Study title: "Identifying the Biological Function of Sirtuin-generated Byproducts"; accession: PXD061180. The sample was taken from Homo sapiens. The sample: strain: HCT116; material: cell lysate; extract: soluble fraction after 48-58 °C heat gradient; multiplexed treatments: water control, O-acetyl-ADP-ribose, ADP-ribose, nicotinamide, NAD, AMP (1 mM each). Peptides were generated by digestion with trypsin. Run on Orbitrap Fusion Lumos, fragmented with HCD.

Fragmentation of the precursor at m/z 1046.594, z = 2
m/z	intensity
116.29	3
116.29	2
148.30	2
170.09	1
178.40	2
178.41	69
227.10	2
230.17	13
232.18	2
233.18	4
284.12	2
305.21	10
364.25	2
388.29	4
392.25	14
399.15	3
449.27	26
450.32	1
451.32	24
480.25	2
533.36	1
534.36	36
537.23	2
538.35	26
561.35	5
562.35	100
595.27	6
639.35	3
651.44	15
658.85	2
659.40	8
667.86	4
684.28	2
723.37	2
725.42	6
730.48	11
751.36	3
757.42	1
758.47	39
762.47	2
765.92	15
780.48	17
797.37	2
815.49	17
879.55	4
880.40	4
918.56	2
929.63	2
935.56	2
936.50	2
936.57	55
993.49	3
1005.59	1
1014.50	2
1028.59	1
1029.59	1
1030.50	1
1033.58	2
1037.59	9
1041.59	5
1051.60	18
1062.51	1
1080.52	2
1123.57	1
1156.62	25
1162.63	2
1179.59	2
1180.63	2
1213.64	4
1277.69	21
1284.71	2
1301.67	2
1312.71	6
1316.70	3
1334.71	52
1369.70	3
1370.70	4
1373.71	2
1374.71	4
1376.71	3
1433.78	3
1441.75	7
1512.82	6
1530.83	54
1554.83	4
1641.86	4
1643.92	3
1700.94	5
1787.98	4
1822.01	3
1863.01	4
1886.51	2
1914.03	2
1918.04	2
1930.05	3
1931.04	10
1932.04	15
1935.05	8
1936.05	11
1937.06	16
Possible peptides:
- [TMTpro]-SGLPVGPEN[Deamidated]GVELSK[TMTpro] (prob. 99%)
PTMs: a TMTpro tag on the N-terminus, deamidation on N9 and a TMTpro tag on K15
Chemical formula: C80[13C]14H156N18[15N]4O30
Intensity explained: 73%
Bonds covered: 14 of 14
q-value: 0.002
Residues the ladder does not order: none
Fragment ions: int(PE) = 227.10 | int(GPE) = 284.12 | tag ion = 305.21 | a1 = 364.25 | b1 = 392.25 | int(GPEN[Deamidated]) = 399.15 | b2 = 449.27 | y1 = 451.32 | int(PVGPE) = 480.25 | a3 = 534.36 | y2 = 538.35 | b3 = 562.35 | int(PVGPEN[Deamidated]) = 595.27 | y9 2+ = 639.35 | y3 = 651.44 | y10-H2O 2+ = 658.85 | b4 = 659.40 | y10 2+ = 667.86 | a5 = 730.48 | b5 = 758.47 | y4-H2O = 762.47 | y12 2+ = 765.92 | y4 = 780.48 | b6 = 815.49 | y5 = 879.55 | y6-H2O = 918.56 | y6 = 936.57 | y7-H2O = 1033.58 | precursor-H2O 2+ = 1037.59 | b8 = 1041.59 | y7 = 1051.60 | b9 = 1156.62 | y8-H2O = 1162.63 | y8 = 1180.63 | b10 = 1213.64 | y9 = 1277.69 | a11 = 1284.71 | b11 = 1312.71 | y10-H2O = 1316.70 | y10 = 1334.71 | y11 = 1433.78 | b12 = 1441.75 | y12-H2O = 1512.82 | y12 = 1530.83 | b13 = 1554.83 | b14 = 1641.86 | y13 = 1643.92 | y14 = 1700.94